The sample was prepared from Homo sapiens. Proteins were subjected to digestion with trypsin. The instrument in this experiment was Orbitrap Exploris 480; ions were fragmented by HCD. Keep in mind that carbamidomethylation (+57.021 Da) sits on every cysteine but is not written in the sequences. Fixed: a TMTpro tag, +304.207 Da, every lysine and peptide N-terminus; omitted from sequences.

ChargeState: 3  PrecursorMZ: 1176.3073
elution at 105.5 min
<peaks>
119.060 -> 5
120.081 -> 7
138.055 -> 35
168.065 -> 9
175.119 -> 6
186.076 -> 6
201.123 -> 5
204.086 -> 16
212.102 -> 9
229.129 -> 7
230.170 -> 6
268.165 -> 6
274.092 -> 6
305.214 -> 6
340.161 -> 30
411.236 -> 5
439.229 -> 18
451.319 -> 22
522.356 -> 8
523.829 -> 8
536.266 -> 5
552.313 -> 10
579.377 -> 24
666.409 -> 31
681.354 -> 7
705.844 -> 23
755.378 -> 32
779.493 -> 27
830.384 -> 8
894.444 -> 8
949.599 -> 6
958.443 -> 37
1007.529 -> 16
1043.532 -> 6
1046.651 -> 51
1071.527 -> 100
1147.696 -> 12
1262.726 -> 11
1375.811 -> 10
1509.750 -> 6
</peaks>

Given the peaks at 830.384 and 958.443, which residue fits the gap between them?
The gap is 128.059, which matches glutamine (Q), residue mass 128.059.

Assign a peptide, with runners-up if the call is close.
FM[Oxidation]CAQLPNQVLESISIIDTPGILSGAK
Confidence: 99%

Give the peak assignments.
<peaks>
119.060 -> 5 none
120.081 -> 7 imm(F)
138.055 -> 35 none
168.065 -> 9 none
175.119 -> 6 none
186.076 -> 6 none
201.123 -> 5 int. SI
204.086 -> 16 none
212.102 -> 9 int. PN
229.129 -> 7 none
230.170 -> 6 none
268.165 -> 6 int. PGI
274.092 -> 6 none
305.214 -> 6 whole tag
340.161 -> 30 int. PNQ
411.236 -> 5 none
439.229 -> 18 int. PNQV
451.319 -> 22 y1
522.356 -> 8 y2
523.829 -> 8 y8 2+
536.266 -> 5 none
552.313 -> 10 int. PNQVL
579.377 -> 24 y3
666.409 -> 31 y4
681.354 -> 7 int. PNQVLE
705.844 -> 23 none
755.378 -> 32 none
779.493 -> 27 y5
830.384 -> 8 b4
894.444 -> 8 b5-CH4SO
949.599 -> 6 y7
958.443 -> 37 b5
1007.529 -> 16 b6-CH4SO
1043.532 -> 6 a6
1046.651 -> 51 y8
1071.527 -> 100 b6
1147.696 -> 12 y9
1262.726 -> 11 y10
1375.811 -> 10 y11
1509.750 -> 6 b10
</peaks>

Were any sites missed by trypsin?
The peptide contains none.

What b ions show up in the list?
b4, b5, b6 and b10.